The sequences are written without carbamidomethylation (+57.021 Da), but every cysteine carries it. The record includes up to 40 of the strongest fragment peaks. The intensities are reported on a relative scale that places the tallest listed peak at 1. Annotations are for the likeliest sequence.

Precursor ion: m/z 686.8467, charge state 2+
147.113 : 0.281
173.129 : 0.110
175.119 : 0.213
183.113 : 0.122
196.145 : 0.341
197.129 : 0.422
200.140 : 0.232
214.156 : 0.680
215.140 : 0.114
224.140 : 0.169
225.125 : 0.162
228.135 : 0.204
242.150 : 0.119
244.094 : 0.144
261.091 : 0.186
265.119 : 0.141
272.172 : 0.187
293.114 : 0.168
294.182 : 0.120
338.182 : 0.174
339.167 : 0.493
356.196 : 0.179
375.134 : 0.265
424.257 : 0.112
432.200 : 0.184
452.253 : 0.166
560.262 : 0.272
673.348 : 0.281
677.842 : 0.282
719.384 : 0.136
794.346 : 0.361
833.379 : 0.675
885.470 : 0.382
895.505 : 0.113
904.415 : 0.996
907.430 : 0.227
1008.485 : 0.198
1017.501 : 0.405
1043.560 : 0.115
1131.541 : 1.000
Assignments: 175.119: y1 | 200.140: int IN-CO | 214.156: a2 | 224.140: b2-H2O | 225.125: b2-NH3 | 228.135: int IN | 242.150: b2 | 272.172: y2 | 338.182: b3-H2O | 339.167: b3-NH3 | 356.196: b3 | 432.200: y3 | 452.253: b4-NH3 | 560.262: y4 | 673.348: y5 | 677.842: precursor-H2O++ | 833.379: y6 | 904.415: y7 | 1017.501: y8 | 1131.541: y9
Top candidate: QINLACLQCPR
Assignment confidence: almost certain, 99%
Modifications: only the fixed ones; Calculated mass: 1371.6751 Da; Measured neutral mass: 1371.679 Da

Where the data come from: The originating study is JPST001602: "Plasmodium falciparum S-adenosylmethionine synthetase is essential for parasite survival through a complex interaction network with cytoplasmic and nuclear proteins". Sample conditions: organism: Plasmodium falciparum; strain: NF54; extract: streptavidin pull-down of biotinylated proteins; method: nanoLC-MS/MS Orbitrap Exploris 480 DDA positive mode. Digest: trypsin. Fragmentation by HCD.